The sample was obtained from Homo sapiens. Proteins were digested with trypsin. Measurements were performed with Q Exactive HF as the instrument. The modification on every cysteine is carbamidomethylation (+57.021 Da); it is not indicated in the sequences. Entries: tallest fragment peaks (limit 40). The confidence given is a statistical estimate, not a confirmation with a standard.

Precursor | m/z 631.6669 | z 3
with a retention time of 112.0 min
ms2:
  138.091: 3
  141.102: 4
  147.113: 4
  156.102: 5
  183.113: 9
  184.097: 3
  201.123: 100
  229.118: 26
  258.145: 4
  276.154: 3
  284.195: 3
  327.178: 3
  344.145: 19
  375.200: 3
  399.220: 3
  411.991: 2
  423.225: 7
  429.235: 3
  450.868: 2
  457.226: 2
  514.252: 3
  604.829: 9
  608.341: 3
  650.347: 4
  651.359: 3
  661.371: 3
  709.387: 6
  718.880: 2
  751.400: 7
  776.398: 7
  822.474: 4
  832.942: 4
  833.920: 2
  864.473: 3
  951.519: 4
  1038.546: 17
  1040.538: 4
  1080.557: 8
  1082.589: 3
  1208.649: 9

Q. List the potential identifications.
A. DLLDDLK(+42.01)SELTGKFEK
Posterior probability: 0.98

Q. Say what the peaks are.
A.
147.113 y_1
201.123 a_2
229.118 b_2
258.145 y_2-H2O
276.154 y_2
284.195 internal-LK(+42.01)
344.145 internal-LDD
399.220 internal-DLK(+42.01)
423.225 y_3
429.235 a_4
457.226 b_4
514.252 internal-DDLK(+42.01)
604.829 y_10++
608.341 y_5
661.371 y_11++
709.387 y_6
718.880 y_12++
776.398 y_13++
822.474 y_7
832.942 y_14++
951.519 y_8
1038.546 y_9
1208.649 y_10

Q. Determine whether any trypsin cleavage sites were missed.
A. 1 altogether: after K13.

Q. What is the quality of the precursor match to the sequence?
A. Theory gives m/z 631.6666; the error is then +0.5 ppm.

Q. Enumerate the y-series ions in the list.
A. y1, y2, y3, y5, y6, y7, y8, y9, y10, y11, y12, y13 and y14.

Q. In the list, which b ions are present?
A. b2 and b4.